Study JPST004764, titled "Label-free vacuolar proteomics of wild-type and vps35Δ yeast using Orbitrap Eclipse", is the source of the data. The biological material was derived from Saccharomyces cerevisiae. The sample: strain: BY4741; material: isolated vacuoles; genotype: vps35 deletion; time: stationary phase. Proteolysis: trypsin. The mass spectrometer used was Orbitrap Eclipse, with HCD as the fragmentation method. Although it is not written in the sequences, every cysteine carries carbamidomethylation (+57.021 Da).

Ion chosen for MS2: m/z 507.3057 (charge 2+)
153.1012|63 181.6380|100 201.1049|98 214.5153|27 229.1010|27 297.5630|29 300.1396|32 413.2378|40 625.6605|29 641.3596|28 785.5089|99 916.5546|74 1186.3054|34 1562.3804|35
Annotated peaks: 785.5089 (y7), 916.5546 (y8 +M), 229.1010 (b2 +PM), 300.1396 (b3 +A), 201.1049 (a2), 413.2378 (int. AIDI)
Peptide: PMAIDIILK, more likely than not, 80%
Observed mass: 1012.597 Da